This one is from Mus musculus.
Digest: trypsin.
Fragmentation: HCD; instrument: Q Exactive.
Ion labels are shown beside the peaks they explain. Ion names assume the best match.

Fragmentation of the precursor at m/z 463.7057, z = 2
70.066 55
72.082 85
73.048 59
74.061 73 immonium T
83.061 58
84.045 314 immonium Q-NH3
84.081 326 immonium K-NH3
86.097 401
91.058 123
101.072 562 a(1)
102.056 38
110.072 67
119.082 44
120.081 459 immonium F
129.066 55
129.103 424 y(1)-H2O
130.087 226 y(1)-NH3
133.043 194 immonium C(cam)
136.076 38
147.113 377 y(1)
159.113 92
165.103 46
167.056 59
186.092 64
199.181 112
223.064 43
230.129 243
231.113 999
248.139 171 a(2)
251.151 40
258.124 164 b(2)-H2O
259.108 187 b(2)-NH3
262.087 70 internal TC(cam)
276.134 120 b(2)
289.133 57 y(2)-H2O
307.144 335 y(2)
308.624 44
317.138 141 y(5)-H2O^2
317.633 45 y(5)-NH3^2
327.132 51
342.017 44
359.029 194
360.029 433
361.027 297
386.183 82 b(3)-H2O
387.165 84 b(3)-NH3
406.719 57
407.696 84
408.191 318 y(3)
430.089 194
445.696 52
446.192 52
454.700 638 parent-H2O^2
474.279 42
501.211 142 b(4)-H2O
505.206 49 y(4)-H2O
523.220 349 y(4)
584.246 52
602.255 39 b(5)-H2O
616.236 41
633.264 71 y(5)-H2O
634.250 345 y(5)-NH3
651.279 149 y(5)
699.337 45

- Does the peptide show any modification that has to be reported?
  Yes, it carries carbamidomethylation on C6.

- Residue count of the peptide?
  7 residues.

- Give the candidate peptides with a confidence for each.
  1. QFQDTC(cam)K [confident, 99%]

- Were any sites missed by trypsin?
  None.

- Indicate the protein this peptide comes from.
  Serine/threonine-protein kinase TAO1 (Taok1, Q5F2E8), residues 725 to 731; it is shared, with other genes numbering 1.